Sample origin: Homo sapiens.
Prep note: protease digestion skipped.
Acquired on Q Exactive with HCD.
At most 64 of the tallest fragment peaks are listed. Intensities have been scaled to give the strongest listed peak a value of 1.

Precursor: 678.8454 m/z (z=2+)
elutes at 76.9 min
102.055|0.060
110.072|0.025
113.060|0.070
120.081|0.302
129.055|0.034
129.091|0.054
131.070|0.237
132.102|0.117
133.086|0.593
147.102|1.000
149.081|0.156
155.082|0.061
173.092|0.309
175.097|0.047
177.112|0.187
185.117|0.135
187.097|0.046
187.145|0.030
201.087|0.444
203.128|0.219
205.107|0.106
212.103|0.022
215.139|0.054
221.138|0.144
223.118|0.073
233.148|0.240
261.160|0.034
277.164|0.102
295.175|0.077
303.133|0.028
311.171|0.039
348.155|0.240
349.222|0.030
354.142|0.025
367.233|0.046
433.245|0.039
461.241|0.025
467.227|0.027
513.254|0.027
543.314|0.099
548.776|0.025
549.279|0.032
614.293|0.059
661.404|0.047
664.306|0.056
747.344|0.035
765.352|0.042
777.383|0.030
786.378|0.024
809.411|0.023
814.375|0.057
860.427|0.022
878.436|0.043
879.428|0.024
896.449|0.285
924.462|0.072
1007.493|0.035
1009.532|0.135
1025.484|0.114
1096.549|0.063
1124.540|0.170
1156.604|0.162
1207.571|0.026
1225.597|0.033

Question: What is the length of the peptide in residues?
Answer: A total of 12 residues.

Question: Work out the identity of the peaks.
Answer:
ion	m/z
E immonium	102.055
H immonium	110.072
F immonium	120.081
y_1	132.102
a_2	173.092
b_2	201.087
int PN	212.103
y_2-H2O	215.139
y_2	233.148
int FL	261.160
int PNV	311.171
b_3	348.155
int SEH	354.142
a_4	433.245
b_4	461.241
int LSEH	467.227
y_5	543.314
a_7	786.378
y_7	809.411
b_7	814.375
y_8-H2O	878.436
y_8-NH3	879.428
y_8	896.449
y_9	1009.532
a_10	1096.549
b_10	1124.540
y_10	1156.604
b_11-H2O	1207.571
b_11	1225.597

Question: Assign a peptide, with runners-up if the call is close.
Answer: {"AEFLSEHPNVTL": "99%"}

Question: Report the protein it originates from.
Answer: DNA dC->dU-editing enzyme APOBEC-3B (APOBEC3B, Q9UH17), residues 105 to 116.

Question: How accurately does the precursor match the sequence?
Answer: Compared with the calculated m/z (678.8433), the error amounts to +3.0 ppm.

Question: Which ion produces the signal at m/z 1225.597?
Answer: m/z 1225.597 is due to b_11, that is, the first 11 residues (AEFLSEHPNVT), charge 1+.

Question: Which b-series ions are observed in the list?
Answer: b2, b3, b4, b7, b10 and b11.